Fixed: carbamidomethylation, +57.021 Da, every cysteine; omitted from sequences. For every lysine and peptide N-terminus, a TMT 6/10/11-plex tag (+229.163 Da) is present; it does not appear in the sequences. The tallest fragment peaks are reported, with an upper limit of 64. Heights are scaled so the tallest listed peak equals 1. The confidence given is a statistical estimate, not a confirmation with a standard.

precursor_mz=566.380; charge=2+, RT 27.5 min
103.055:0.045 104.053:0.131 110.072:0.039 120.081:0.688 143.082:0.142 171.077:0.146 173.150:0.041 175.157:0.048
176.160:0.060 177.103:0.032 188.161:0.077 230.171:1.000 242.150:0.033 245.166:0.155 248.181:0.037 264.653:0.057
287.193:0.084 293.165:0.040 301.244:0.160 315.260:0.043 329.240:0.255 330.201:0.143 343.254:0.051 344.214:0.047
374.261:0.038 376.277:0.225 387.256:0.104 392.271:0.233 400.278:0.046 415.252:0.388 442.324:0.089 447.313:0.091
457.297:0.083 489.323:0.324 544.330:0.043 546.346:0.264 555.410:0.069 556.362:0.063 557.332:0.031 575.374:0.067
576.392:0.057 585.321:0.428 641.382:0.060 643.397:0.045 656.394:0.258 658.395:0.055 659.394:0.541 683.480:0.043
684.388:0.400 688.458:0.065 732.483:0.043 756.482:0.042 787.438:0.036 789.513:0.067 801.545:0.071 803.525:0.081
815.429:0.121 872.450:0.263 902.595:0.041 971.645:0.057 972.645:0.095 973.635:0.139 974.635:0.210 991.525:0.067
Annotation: 376.277 -> y1, 732.483 -> y5, 803.525 -> y6, 329.240 -> b1, 400.278 -> b2, 457.297 -> b3, 544.330 -> b4, 643.397 -> b5, 756.482 -> b6, 301.244 -> a1, 230.171 -> intact tag
Plausible peptides:
  VAGSVLK [0.90]
Explained intensity: 22%; Backbone bonds with an ion: 6 of 6; Stretches of unproven order: none

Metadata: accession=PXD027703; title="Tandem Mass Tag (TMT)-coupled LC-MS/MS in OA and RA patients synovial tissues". Source species: Homo sapiens. Sample conditions: run type: fraction series; material: synovial tissue; mixed groups: rheumatoid arthritis pools and osteoarthritis pools; extract: high pH reversed-phase peptide fraction. Proteolytic enzyme: trypsin. Fragmentation by HCD; spectra measured on Q Exactive.